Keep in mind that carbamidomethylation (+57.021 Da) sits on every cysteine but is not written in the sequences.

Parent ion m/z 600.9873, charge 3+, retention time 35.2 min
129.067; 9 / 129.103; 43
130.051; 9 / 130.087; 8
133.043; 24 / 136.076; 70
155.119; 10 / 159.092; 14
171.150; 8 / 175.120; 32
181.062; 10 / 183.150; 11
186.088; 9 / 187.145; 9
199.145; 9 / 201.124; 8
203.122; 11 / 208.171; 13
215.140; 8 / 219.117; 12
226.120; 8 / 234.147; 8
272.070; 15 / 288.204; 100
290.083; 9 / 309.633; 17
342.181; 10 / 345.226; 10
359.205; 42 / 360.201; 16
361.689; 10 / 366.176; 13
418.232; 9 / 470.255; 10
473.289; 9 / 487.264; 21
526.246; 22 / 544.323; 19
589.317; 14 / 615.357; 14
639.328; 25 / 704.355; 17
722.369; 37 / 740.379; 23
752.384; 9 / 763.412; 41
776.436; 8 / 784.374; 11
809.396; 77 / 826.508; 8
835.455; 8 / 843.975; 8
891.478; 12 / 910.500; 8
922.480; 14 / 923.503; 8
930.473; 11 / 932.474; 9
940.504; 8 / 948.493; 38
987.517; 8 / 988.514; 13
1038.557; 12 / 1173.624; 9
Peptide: HGVTMLTLGQYLQPSR (prob. 99%)
Chemical formula: C79H129N23O23S; Error: +2.7 ppm; Bond coverage: 9 of 15; Precursor neutral mass: 1799.940 Da; Stretches of unproven order: H1-M5, Y11-L12, P14-S15
Peak annotations: {"imm(Y)": 136.08, "y1": 175.12, "y3-NH3": 342.18, "y3": 359.21, "b7-H2O(2+)": 361.69, "b8-H2O(2+)": 418.23, "y4": 487.26, "b5": 526.25, "b6": 639.33, "b7-H2O": 722.37, "b7": 740.38, "y6": 763.41, "b8-H2O": 835.46, "y7": 891.48, "y8": 948.49}

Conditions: The sample was digested using trypsin. Acquisition details: instrument Q Exactive, fragmentation HCD.